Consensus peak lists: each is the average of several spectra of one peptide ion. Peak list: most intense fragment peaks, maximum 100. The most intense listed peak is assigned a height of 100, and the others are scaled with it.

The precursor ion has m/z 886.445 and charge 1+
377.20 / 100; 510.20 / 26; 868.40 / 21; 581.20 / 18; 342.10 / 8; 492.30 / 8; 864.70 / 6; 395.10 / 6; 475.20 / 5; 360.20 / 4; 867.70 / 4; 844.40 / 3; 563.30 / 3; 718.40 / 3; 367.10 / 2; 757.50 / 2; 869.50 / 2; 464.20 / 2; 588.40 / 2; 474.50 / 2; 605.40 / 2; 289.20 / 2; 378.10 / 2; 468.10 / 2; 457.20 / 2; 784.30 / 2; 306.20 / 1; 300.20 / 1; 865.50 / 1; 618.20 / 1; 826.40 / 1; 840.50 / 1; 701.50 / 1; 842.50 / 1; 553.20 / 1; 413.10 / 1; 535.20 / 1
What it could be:
* Q[-17.0265]GLLDAMR [0.99]
Modified residues: cyclisation to pyroglutamate on Q1 | Molecular formula: C37H63N11O12S | Calculated monoisotopic mass: 885.4378 Da | Bonds covered: 3 of 7 | Taxon: Escherichia coli | Residues the ladder does not order: Q1-G2, L3-D5, M7-R8
Marked peaks: 377.20 y3+ or b4-H2O+, 510.20 b5+, 563.30 b6-H2O+, 581.20 b6+, 718.40 y6+, 868.40 parent-H2O+

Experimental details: The sample analysed here came from Escherichia coli. Fragmentation type: CID. Fragments were measured at unit resolution, so match them within 0.5 m/z.